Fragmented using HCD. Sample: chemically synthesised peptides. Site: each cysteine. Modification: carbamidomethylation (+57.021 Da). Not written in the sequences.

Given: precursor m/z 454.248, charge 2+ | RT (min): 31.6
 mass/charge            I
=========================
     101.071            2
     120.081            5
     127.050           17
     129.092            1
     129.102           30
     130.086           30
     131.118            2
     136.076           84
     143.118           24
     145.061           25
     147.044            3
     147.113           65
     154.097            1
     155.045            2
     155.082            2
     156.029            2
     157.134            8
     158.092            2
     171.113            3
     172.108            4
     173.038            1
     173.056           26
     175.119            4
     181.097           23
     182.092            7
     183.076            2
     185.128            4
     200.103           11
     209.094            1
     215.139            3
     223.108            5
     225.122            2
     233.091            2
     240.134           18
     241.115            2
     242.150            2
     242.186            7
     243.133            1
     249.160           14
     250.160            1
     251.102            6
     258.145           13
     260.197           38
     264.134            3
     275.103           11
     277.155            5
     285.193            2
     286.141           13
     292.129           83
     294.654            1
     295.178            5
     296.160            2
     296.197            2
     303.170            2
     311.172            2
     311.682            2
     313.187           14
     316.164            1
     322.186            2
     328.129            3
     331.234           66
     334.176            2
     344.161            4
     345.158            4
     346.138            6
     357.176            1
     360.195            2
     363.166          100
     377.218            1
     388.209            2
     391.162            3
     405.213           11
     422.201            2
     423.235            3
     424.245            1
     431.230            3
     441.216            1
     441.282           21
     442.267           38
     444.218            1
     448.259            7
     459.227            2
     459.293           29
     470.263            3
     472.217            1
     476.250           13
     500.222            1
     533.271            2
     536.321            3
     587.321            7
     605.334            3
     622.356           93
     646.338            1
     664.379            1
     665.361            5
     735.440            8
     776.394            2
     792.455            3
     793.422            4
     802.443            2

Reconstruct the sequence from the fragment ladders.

Precursor m/z = 454.248, charge = 2+, neutral mass = 906.481 Da.

Reading from the C-terminal end, the y series starts at water plus a proton (19.018):
y1 147.113: +128.095 = K
y2 260.197: +113.084 = L/I
y3 331.234: +71.037 = A
y4 459.293: +128.059 = Q
y5 622.356: +163.063 = Y
y6 735.440: +113.084 = L/I
y7 792.455: +57.015 = G
From the end of the y ladder to the whole peptide (MH+): 115.03 = D

The b series is read from the N-terminus and starts from a proton (1.007):
b2 173.056: +172.049 = possibly D + G
b3 286.141: +113.085 = L/I

The spectrum is assigned to DGLYQALK, calculated mass 906.481 Da. Caveat: nothing in these steps tells L from I.

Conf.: 99%
Fragment ions: 147.113 = y1+ | 260.197 = y2+ | 331.234 = y3+ | 459.293 = y4+ | 622.356 = y5+ | 311.682 = y5++ | 735.440 = y6+ | 792.455 = y7+ | 173.056 = b2+ | 286.141 = b3+ | 129.102 = y1-H2O+ | 130.086 = y1-NH3+ | 242.186 = y2-H2O+ | 441.282 = y4-H2O+ | 442.267 = y4-NH3+ | 605.334 = y5-NH3+ | 303.170 = y5-NH3++ | 155.045 = b2-H2O+ | 145.061 = a2+ | 258.145 = a3+ | 143.118 = int(GL-CO) | 157.134 = int(AL-CO) | 171.113 = int(GL) | 172.108 = int(QA-CO) | 185.128 = int(AL) | 200.103 = int(QA) | 249.160 = int(LY-CO) | 264.134 = int(YQ-CO) | 277.155 = int(LY) | 292.129 = int(YQ) | 313.187 = int(QAL) | 334.176 = int(GLY) | 363.166 = int(YQA) | 405.213 = int(LYQ) | 476.250 = int(LYQA) | 101.071 = Imm-Q | 136.076 = Imm-Y